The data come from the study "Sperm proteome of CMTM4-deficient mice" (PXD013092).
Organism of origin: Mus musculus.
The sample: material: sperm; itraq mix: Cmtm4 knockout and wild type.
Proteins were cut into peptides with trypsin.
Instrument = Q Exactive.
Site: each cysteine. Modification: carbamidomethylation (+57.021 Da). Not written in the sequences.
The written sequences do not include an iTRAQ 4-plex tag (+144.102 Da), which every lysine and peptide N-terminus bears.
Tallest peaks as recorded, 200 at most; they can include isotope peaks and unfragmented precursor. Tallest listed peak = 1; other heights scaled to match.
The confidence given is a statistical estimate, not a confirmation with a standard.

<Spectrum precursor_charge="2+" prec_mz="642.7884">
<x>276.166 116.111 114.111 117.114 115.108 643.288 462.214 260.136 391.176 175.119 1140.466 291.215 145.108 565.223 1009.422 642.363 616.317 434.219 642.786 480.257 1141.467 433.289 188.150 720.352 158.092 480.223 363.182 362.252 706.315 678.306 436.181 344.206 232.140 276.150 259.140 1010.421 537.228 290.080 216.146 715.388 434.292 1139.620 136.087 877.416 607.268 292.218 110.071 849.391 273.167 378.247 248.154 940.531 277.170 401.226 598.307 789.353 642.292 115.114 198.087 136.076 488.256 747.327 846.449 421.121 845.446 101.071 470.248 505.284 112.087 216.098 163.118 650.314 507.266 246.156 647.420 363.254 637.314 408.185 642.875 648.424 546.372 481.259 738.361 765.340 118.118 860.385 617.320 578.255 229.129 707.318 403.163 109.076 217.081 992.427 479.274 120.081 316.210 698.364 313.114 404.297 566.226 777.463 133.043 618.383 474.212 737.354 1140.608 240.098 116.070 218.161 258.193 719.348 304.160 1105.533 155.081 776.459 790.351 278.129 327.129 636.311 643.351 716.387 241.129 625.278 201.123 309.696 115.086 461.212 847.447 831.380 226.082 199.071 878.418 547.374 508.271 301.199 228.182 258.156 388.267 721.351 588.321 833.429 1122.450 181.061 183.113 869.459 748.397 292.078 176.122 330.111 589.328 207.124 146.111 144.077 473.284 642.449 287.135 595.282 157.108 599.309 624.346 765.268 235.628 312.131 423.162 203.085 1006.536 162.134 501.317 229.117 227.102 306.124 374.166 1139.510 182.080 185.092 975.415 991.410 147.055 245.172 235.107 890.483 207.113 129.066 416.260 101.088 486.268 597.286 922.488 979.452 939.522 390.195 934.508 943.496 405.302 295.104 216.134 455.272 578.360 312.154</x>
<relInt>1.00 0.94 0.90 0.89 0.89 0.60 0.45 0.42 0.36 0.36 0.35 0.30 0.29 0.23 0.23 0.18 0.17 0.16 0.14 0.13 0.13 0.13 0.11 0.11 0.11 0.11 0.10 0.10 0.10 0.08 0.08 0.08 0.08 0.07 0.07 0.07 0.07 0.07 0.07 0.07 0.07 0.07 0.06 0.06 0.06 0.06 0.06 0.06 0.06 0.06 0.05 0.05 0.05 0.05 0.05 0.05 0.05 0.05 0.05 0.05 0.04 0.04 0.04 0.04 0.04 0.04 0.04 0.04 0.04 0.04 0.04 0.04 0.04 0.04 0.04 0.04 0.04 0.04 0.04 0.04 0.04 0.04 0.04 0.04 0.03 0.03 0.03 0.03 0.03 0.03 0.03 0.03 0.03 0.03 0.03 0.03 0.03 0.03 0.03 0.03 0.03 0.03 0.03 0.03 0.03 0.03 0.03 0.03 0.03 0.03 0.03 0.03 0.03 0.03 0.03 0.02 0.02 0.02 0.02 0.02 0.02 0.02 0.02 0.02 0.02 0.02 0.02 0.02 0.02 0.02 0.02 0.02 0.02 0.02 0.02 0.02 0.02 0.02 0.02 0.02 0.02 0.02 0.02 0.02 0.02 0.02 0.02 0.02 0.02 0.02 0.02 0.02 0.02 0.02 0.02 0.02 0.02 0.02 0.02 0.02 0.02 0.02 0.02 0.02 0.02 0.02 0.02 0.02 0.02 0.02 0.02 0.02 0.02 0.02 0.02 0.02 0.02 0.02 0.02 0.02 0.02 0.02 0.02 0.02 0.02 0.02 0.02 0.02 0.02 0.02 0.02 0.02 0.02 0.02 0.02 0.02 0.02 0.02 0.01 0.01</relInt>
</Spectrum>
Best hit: MCELSEDTR (prob. 99%)
Modifications: only the fixed ones
Molecular formula: C47[13C]3H85N14[15N]O20S2
Mass error: +1.1 ppm
Matched intensity: 45%
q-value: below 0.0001
Organism: Mus musculus
Marked peaks: 112.087 -> imm. R-NH3, 114.111 -> reporter ion, 115.108 -> reporter ion, 115.114 -> reporter ion, 116.111 -> reporter ion, 117.114 -> reporter ion, 118.118 -> reporter ion isotope, 133.043 -> imm. C(cam), 145.108 -> whole tag, 146.111 -> whole tag isotope, 157.108 -> y1-H2O, 158.092 -> y1-NH3, 175.119 -> y1, 176.122 -> y1 isotope, 248.154 -> a1, 258.156 -> y2-H2O, 259.140 -> y2-NH3, 276.150 -> b1, 276.166 -> y2, 277.170 -> y2 isotope, 374.166 -> y3-NH3, 403.163 -> CEL internal, 408.185 -> a2, 436.181 -> b2, 537.228 -> a3, 565.223 -> b3, 566.226 -> b3 isotope, 607.268 -> y5, 642.786 -> precursor^2, 650.314 -> a4, 678.306 -> b4, 720.352 -> y6, 721.351 -> y6 isotope, 747.327 -> b5-H2O, 765.340 -> b5, 831.380 -> y7-H2O, 849.391 -> y7